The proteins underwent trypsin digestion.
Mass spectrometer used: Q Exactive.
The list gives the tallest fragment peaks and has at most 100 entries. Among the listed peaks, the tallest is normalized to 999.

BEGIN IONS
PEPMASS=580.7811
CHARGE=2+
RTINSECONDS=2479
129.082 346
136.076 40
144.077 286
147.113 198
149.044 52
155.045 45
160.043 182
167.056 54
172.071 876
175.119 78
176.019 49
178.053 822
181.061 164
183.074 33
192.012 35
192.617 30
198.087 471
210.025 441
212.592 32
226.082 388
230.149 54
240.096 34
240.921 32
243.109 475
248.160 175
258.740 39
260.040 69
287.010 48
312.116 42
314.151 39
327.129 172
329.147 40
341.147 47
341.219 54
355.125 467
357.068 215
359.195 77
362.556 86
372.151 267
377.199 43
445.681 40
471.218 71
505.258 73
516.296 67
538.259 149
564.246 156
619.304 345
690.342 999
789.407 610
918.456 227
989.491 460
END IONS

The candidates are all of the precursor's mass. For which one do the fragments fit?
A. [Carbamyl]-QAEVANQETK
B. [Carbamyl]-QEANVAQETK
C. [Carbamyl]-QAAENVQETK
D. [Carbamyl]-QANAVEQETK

A
Matched b and y fragment ions: 13 for A, 8 for B, 9 for C and 8 for D.

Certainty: 85%
Peak assignments: 147.113 y1+ +K | 248.160 y2+ +T | 377.199 y3+ +E | 505.258 y4+ +Q | 619.304 y5+ +N | 690.342 y6+ +A | 789.407 y7+ +V | 918.456 y8+ +E | 989.491 y9+ +A | 172.071 b1+ +[Carbamyl]-Q | 243.109 b2+ +A | 372.151 b3+ +E | 471.218 b4+ +V | 230.149 y2-H2O+ | 359.195 y3-H2O+ | 226.082 b2-NH3+ | 355.125 b3-NH3+ | 144.077 a1+